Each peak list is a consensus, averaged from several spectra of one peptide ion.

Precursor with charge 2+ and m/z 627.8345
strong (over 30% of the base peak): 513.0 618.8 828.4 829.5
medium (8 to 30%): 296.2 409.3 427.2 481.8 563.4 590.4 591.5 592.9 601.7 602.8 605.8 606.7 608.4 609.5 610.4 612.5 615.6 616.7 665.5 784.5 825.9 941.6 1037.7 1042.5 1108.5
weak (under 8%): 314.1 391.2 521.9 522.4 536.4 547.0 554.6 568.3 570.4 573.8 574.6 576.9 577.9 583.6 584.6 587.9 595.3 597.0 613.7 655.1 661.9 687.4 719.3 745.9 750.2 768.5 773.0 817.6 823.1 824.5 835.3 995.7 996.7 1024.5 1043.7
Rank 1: DPTLYEYLIK 0.99
PTMs: none | Molecular formula: C60H91N11O18 | Matched intensity: 49% | Backbone bonds with an ion: 7 of 9 | Source protein: GTPase-activating protein gyp10 (gyp10, O94661) | Position in protein: 174-183
Peak assignments:
296.2  b3-H2O+
314.1  b3+
409.3  b4-H2O+
427.2  b4+
513.0  y8-H2O++
521.9  y8++
536.4  y4+
570.4  y9++
590.4  b5+
618.8  parent-H2O++
665.5  y5+
719.3  b6+
828.4  y6+
829.5  y6+ M+1
941.6  y7+
1024.5  y8-H2O+
1042.5  y8+
1043.7  y8+ M+1
1108.5  b9+

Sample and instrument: This sample is of Schizosaccharomyces pombe origin. The method of fragmentation was CID. Low-resolution MS/MS; allow 0.5 m/z on fragment masses.